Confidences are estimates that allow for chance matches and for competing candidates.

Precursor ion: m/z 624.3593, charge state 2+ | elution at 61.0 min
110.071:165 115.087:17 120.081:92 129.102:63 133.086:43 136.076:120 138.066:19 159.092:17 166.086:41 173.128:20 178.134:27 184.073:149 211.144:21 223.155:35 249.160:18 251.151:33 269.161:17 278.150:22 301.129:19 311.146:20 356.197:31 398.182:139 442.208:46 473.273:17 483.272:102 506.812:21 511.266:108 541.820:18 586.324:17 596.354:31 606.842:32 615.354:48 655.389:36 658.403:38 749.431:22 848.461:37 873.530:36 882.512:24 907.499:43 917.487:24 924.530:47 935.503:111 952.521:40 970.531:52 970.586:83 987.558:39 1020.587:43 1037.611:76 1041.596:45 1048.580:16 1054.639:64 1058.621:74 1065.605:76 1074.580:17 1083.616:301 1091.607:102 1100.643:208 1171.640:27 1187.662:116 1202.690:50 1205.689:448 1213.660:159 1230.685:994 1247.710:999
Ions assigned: {"Imm-F": 120.081, "Imm-W": 159.092, "y1": 166.086, "b9++": 541.820, "p-H2O++": 615.354, "b4": 655.389, "y7": 749.431, "b7": 882.512, "y8-H2O": 917.487, "y8": 935.503, "b8-NH3": 952.521, "b9-NH3": 1065.605, "y9-NH3": 1074.580, "y9": 1091.607, "p": 1247.710}
Rank 1: RRWRGLGSLF (90%)
Mods: none; Molecular formula: C57H90N20O12; Precursor error: -0.5 ppm; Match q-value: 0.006; Organism: Homo sapiens

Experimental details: The material is from Homo sapiens. Experimental condition: material: lung tumor tissue; clinical group: non-small cell lung carcinoma; extract: MHC class I immunoprecipitation (W6/32), eluted peptides. Protease: none. Acquisition was done on orbitrap.